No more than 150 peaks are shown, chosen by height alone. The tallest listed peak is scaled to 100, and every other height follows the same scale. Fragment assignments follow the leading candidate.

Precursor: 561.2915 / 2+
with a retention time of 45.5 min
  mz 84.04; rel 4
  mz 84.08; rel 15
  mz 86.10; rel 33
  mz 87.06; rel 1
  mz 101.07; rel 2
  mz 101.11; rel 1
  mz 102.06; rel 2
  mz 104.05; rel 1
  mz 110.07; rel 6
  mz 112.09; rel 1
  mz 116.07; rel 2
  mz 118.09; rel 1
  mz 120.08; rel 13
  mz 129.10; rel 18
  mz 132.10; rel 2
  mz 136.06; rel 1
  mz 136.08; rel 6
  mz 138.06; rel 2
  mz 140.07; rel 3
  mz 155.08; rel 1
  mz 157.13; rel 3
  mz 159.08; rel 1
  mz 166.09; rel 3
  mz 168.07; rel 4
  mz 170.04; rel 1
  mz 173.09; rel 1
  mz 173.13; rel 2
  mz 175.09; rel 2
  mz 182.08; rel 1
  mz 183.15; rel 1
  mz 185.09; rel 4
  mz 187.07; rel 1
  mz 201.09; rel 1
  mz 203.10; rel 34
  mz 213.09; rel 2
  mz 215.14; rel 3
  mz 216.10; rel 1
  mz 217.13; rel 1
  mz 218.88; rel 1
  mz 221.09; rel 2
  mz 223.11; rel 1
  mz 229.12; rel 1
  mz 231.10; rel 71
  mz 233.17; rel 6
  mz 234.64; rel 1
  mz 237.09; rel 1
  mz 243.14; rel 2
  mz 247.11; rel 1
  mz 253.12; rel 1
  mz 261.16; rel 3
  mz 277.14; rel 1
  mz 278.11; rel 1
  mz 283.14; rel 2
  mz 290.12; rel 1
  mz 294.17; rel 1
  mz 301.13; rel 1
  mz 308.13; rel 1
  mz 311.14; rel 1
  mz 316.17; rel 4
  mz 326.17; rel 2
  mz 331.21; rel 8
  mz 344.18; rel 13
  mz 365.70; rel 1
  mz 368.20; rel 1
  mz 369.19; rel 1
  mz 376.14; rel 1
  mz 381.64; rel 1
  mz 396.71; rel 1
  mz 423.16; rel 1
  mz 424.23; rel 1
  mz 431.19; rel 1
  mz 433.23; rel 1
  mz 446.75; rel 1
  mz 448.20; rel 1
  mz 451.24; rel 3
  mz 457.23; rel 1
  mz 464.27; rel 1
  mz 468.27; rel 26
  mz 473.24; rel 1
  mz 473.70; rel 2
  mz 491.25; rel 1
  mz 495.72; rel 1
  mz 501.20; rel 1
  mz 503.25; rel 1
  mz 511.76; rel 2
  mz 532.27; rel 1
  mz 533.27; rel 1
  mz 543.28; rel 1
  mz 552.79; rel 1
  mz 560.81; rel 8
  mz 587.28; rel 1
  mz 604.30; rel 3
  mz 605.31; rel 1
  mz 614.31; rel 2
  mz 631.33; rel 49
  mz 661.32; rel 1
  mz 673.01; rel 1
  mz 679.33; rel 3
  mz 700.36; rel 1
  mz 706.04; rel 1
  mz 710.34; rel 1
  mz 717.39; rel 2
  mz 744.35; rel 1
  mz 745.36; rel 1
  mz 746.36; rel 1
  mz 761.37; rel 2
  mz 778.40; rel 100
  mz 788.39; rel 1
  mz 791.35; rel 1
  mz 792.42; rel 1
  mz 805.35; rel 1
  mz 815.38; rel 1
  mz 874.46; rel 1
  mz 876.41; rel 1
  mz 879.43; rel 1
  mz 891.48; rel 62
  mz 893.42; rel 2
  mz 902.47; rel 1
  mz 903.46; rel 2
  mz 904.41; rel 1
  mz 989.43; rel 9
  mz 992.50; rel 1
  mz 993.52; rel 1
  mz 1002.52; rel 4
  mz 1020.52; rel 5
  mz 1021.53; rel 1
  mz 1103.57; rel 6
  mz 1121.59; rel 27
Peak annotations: 84.04 (E-H2O immonium), 86.10 (L/I immonium), 102.06 (E immonium), 110.07 (H immonium), 112.09 (R-NH3 immonium), 118.09 (y1), 120.08 (F immonium), 136.08 (Y immonium), 203.10 (a2), 213.09 (b2-H2O), 215.14 (internal EI-CO), 231.10 (b2), 233.17 (internal IF-CO), 234.64 (y4++), 243.14 (internal EI), 261.16 (internal IF), 283.14 (internal FY-CO), 294.17 (internal HR), 301.13 (internal YH), 311.14 (internal FY), 316.17 (y5++), 326.17 (b3-H2O), 331.21 (y3), 344.18 (b3), 448.20 (internal FYH), 451.24 (y4-NH3), 457.23 (internal YHR), 468.27 (y4), 473.24 (b4-H2O), 491.25 (b4), 604.30 (internal FYHR), 605.31 (internal FYHR M+1), 614.31 (y5-NH3), 631.33 (y5), 761.37 (y6-NH3), 778.40 (y6), 874.46 (y7-NH3), 891.48 (y7), 1002.52 (y8-H2O), 1020.52 (y8), 1021.53 (y8 M+1)
Peptide matches:
1. TEIFYHRGV, 0.99
Modifications: none; Elemental formula: C52H76N14O14; Matched intensity: 74%; Backbone bonds with an ion: 7 of 8; From protein: Sideroflexin-4 (SFXN4, Q6P4A7); Species: Homo sapiens

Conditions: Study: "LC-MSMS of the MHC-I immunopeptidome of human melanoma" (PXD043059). Organism of origin: Homo sapiens. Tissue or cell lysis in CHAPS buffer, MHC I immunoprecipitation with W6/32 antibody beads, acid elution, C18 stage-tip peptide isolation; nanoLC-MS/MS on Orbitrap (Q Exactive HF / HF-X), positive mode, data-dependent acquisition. The sample: extract: MHC class I immunoprecipitated peptides. Sample preparation did not include digestion with a protease.